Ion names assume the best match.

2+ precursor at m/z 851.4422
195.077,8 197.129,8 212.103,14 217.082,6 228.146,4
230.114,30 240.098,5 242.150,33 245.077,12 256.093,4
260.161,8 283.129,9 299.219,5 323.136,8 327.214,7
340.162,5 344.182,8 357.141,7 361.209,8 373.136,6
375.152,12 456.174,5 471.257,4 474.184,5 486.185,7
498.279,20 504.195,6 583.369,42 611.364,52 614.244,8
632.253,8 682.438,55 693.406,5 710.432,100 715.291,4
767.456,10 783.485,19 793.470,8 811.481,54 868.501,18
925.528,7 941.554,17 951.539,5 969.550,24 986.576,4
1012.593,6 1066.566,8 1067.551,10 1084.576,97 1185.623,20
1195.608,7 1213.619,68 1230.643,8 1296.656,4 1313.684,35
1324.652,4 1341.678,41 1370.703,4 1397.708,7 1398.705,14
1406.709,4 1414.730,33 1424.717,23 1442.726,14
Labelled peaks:
212.10 → QT-H2O internal
217.08 → TD internal
228.15 → b(2)
230.11 → QT internal
242.15 → y(2)-H2O
245.08 → DE internal
260.16 → y(2)
299.22 → a(3)
327.21 → b(3)
344.18 → y(3)-NH3
361.21 → y(3)
373.14 → DEQ internal
375.15 → TGTD internal
471.26 → y(4)-H2O
474.18 → TDEQ internal
498.28 → b(5)
583.37 → a(6)
611.36 → b(6)
682.44 → a(7)
693.41 → b(7)-NH3
710.43 → b(7)
783.49 → a(8)
793.47 → b(8)-H2O
811.48 → b(8)
868.50 → b(9)
941.55 → a(10)
951.54 → b(10)-H2O
969.55 → b(10)
1066.57 → b(11)-H2O
1067.55 → b(11)-NH3
1084.58 → b(11)
1185.62 → a(12)
1195.61 → b(12)-H2O
1213.62 → b(12)
1313.68 → a(13)
1324.65 → b(13)-NH3
1341.68 → b(13)
1414.73 → a(14)
1424.72 → b(14)-H2O
1442.73 → b(14)
Matches:
- RAVGNIVTGTDEQTQL | firm
Modifications: none
Calculated monoisotopic mass: 1700.8693 Da
Precursor mass error: +0.3 ppm
Share of listed intensity explained: 85%
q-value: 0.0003
Measured neutral mass: 1700.870 Da

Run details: Species sampled: Caenorhabditis elegans. Recorded for this sample: strain: syp-4::ha(ie29); gfp::cosa-1(meIs8); genotype: HA-tagged SYP-4, GFP-tagged COSA-1; material: meiotic nuclei from germline; time: young adult (48 hours after L1); medium: peptone-enriched nematode growth medium with E. coli OP50; treatment: bait: anti-HA antibody (SYP-4::HA); extract: anti-HA immunoprecipitation, in-gel digestion. The protease used was chymotrypsin.